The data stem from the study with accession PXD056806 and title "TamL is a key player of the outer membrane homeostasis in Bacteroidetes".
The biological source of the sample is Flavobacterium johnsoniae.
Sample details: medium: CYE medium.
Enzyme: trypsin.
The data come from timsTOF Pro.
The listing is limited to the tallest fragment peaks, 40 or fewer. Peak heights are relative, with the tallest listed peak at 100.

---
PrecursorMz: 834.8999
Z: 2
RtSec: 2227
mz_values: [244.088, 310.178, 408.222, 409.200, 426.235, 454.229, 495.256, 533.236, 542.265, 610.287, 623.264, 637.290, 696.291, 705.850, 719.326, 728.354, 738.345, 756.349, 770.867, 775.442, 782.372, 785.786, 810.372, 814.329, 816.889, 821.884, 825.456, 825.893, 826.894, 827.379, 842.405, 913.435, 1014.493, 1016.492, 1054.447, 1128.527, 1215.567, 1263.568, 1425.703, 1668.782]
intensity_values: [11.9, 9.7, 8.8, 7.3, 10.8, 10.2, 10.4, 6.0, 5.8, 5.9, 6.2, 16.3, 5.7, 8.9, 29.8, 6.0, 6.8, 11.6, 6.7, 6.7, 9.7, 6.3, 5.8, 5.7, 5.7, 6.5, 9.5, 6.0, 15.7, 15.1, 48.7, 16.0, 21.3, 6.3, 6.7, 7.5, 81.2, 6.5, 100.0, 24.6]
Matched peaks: 244.088 b2, 310.178 y2, 426.235 a4, 454.229 b4, 533.236 int. PASYN, 637.290 b6-H2O, 728.354 a7, 738.345 b7-H2O, 756.349 b7, 810.372 b8-NH3, 825.893 p-H2O++, 827.379 b8, 842.405 y7, 913.435 y8, 1014.493 y9, 1128.527 y10, 1215.567 y11, 1425.703 y13, 1668.782 p
Top candidate: ENPISNTAPASYNYK 0.99
Modified residues: none
Molecular formula: C73H109N19O26
Bond coverage: 7 of 14
Protein: CarboxypepD_reg-like domain-containing protein (SAMN05444388_11198, A0A1M5TEN5)
Position in protein: 242-256
Neutral mass: 1667.785 Da
Order taken from the database: E1-N2, P3-I4, P9-N13, Y14-K15